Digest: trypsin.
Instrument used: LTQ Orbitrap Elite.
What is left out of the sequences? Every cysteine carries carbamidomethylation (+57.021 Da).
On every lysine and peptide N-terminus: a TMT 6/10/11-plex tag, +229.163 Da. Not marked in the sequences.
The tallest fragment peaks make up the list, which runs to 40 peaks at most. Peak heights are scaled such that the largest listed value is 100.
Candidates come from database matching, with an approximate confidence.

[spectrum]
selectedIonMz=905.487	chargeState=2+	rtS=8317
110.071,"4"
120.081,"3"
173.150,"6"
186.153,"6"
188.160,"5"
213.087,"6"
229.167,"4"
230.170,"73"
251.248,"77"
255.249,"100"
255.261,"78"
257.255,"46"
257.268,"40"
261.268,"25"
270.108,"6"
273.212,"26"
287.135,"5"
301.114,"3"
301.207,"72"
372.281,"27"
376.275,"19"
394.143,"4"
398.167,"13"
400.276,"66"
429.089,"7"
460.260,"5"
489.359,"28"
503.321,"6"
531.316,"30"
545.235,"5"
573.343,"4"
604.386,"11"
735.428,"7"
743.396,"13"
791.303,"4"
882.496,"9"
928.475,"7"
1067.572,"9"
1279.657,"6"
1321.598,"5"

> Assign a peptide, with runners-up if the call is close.
1. AVMPDGQFMDLK - 0.99

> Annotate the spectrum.
376.275 [y1 +K], 489.359 [y2 +L], 604.386 [y3 +D], 735.428 [y4 +M], 882.496 [y5 +F], 1067.572 [y7 +GQ], 1279.657 [y9 +PD], 301.207 [b1 +A], 400.276 [b2 +V], 531.316 [b3 +M], 743.396 [b5 +PD], 928.475 [b7 +GQ], 273.212 [a1], 372.281 [a2], 503.321 [a3], 270.108 [int(PDG)], 301.114 [int(DGQ)], 394.143 [int(FMD)], 398.167 [int(PDGQ)], 545.235 [int(PDGQF)], 120.081 [imm(F)], 230.170 [tag ion]

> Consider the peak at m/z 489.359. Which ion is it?
The m/z 489.359 peak is y2, meaning the last 2 residues (LK), charge 1+.

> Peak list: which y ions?
y1, y2, y3, y4, y5, y7 and y9.